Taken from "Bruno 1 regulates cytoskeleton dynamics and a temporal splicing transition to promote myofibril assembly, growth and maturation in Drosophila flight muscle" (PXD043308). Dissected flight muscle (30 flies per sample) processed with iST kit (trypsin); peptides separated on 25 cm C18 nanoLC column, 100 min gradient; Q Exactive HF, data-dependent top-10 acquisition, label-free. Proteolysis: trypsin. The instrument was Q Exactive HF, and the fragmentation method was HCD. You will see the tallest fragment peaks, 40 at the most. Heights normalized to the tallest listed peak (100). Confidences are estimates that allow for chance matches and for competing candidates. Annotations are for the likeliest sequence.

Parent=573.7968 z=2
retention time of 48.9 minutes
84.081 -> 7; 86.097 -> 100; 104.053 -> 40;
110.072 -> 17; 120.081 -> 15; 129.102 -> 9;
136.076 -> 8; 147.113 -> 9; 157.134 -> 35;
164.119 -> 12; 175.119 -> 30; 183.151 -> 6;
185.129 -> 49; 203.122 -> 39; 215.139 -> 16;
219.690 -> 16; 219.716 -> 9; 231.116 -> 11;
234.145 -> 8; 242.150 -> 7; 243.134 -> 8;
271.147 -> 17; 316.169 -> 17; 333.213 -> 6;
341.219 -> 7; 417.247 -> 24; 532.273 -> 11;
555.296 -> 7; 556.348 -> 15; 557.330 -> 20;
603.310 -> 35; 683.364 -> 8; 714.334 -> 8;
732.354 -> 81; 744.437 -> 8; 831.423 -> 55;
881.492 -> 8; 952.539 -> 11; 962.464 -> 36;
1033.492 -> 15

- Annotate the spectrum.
  175.119 -> y1 +R, 417.247 -> y3 +LE, 532.273 -> y4 +D, 603.310 -> y5 +A, 732.354 -> y6 +E, 831.423 -> y7 +V, 962.464 -> y8 +M, 1033.492 -> y9 +A, 185.129 -> b2 +LA, 316.169 -> b3 +M, 157.134 -> a2, 203.122 -> int MV-CO, 215.139 -> int LE-CO, 231.116 -> int MV, 243.134 -> int LE, 86.097 -> immonium L/I, 104.053 -> immonium M

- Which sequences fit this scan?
  LAMVEADLER
Confidence in the match: 0.99
Other possibilities: n/a

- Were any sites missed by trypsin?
  Missed cleavages: none.

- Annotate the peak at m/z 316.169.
  Peak at m/z 316.169, assigned b3: the first 3 residues (LAM), charge 1+.

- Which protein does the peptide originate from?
  Tropomyosin-1, isoforms 33/34 (Tm1, P49455), residues 169 to 178 (shared; other genes: 2).

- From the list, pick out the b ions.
  b2 and b3.